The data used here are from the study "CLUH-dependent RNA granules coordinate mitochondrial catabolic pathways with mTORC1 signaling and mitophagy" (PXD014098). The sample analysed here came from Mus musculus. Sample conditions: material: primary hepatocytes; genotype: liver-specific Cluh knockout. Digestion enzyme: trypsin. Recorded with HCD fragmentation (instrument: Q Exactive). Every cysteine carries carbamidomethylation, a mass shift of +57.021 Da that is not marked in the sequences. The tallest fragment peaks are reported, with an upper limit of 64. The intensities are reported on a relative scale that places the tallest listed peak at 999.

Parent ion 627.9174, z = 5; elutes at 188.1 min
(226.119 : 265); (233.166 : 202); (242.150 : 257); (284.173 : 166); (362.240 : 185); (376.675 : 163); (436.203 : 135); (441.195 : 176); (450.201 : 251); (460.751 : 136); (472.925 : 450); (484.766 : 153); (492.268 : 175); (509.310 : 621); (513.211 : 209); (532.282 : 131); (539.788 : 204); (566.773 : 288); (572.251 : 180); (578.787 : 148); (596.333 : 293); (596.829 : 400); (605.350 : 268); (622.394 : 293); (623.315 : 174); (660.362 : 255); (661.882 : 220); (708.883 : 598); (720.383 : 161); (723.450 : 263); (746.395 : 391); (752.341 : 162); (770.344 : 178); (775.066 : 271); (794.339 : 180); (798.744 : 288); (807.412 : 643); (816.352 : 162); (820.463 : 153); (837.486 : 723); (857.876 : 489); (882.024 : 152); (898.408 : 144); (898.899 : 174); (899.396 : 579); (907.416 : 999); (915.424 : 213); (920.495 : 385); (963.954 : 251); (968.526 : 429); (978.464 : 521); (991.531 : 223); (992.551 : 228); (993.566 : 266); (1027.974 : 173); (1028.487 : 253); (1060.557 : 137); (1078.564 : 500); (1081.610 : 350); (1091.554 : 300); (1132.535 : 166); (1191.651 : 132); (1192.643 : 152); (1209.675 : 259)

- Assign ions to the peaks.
  - 362.240: y3 +SKK
- 509.310: y4 +F
- 622.394: y5 +I
- 723.450: y6 +T
- 837.486: y7 +N
- 968.526: y8 +M
- 484.766: y8++
- 1081.610: y9 +L
- 1209.675: y10 +Q
- 661.882: y11++ +I
- 746.395: y19+++
- 513.211: b4
- 770.344: b7 +VGT
- 899.396: b8 +E
- 450.201: b8++
- 857.876: b15++
- 572.251: b15+++
- 907.416: b16++ +V
- 963.954: b17++ +I
- 1027.974: b18++ +Q
- 820.463: y7-NH3
- 1191.651: y10-H2O
- 1192.643: y10-NH3
- 596.333: y10-H2O++
- 596.829: y10-NH3++
- 752.341: b7-H2O
- 376.675: b7-H2O++
- 441.195: b8-H2O++
- 898.408: b16-H2O++
- 898.899: b16-NH3++
- 242.150: internal IQ

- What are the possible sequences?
  LM[Oxidation]DHVGTEPSMKEDQVIQLMNTIFSKK
ID confidence: 0.99